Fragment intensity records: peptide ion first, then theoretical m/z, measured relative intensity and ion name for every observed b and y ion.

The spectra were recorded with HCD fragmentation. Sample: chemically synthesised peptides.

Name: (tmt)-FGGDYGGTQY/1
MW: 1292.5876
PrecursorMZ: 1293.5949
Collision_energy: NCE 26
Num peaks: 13
310.140 10 y2+
377.239 140 b1+
434.260 80 b2+
491.282 70 b3+
525.230 10 y5+
606.308 999 b4+
688.294 10 y6+
769.372 320 b5+
826.393 240 b6+
883.415 220 b7+
917.364 60 y9+
984.462 320 b8+
1112.521 529 b9+

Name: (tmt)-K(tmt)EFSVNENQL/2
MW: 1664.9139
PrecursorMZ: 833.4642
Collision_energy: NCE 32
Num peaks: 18
132.102 10 y1+
260.160 110 y2+
374.203 90 y3+
503.246 10 y4+
525.323 210 b5++
582.345 450 b6++
587.428 130 b1+
617.289 30 y5+
646.866 719 b7++
703.888 979 b8++
716.471 120 b2+
767.917 999 b9++
863.539 90 b3+
950.571 140 b4+
1049.640 140 b5+
1163.682 140 b6+
1292.725 140 b7+
1406.768 110 b8+

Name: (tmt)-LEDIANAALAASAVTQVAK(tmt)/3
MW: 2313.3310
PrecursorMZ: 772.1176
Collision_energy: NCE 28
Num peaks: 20
376.276 402 y1+
447.313 999 y2+
546.381 402 y3+
587.324 34 b3+
674.440 310 y4+
700.408 46 b4+
771.445 126 b5+
775.488 746 y5+
874.556 356 y6+
885.488 80 b6+
945.593 115 y7+
956.525 80 b7+
1027.562 230 b8+
1032.625 149 y8+
1103.662 80 y9+
1140.646 115 b9+
1174.699 46 y10+
1211.683 80 b10+
1282.720 80 b11+
1539.858 23 b14+

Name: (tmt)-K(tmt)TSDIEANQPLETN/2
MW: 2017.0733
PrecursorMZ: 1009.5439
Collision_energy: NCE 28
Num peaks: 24
133.061 30 y1+
234.108 30 y2+
363.151 40 y3+
573.288 619 y5+
587.428 40 b1+
602.353 30 b7++
659.374 110 b8++
688.476 20 b2+
701.346 40 y6+
723.404 999 b9++
771.930 110 b10++
815.389 20 y7+
828.472 410 b11++
886.427 20 y8+
890.535 140 b4+
892.993 719 b12++
943.517 280 b13++
1003.619 60 b5+
1128.553 10 y10+
1132.661 100 b6+
1203.698 90 b7+
1317.741 120 b8+
1445.800 370 b9+
1655.937 10 b11+

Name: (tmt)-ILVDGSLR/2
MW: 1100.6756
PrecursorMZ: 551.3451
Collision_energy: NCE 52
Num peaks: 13
175.119 999 y1+
288.203 100 y2+
343.254 699 b1+
375.235 30 y3+
432.257 849 y4+
456.338 559 b2+
547.283 40 y5+
555.407 150 b3+
646.352 30 y6+
670.434 200 b4+
727.455 100 b5+
759.436 50 y7+
814.487 20 b6+

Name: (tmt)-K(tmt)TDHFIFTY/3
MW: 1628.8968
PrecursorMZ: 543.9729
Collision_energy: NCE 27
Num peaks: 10
182.081 100 y1+
283.129 180 y2+
402.255 80 b3++
430.197 40 y3+
470.784 310 b4++
544.319 999 b5++
600.861 739 b6++
674.395 410 b7++
724.919 100 b8++
803.503 20 b3+